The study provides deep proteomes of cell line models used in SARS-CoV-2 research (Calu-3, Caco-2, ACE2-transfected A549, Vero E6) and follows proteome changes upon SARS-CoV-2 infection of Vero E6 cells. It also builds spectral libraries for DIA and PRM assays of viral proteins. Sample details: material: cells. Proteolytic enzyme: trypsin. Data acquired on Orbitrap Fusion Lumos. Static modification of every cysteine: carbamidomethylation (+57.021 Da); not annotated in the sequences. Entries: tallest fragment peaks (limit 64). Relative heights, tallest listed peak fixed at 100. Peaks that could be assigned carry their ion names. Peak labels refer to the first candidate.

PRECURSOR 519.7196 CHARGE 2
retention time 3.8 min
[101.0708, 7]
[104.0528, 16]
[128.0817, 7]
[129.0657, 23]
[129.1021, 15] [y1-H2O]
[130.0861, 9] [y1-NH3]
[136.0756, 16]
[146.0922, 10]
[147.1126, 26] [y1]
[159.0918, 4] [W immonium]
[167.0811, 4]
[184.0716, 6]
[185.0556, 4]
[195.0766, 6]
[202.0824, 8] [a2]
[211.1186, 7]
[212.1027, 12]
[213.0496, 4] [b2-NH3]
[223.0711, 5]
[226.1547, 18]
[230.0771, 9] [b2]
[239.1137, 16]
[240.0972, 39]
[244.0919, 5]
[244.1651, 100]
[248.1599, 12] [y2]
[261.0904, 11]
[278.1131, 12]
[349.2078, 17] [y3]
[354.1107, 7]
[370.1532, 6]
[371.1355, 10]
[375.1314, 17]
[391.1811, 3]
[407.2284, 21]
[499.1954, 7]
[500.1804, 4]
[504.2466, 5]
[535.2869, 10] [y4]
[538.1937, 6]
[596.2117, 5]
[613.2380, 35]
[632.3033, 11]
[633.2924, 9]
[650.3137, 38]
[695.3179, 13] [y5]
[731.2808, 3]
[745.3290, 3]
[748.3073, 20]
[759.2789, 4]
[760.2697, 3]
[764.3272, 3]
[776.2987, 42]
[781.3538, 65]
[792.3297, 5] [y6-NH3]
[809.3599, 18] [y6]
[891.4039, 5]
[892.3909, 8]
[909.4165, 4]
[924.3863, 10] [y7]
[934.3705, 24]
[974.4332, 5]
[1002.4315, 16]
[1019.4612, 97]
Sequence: NDNCWTTK - 0.90
Modified residues: only the fixed ones | Theoretical neutral mass: 1037.4236 Da | Precursor mass error: +1.0 ppm | Matched intensity: 16% | Cleavages seen: 7 of 7 | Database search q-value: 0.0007 | Neutral mass: 1037.425 Da | Order taken from the database: none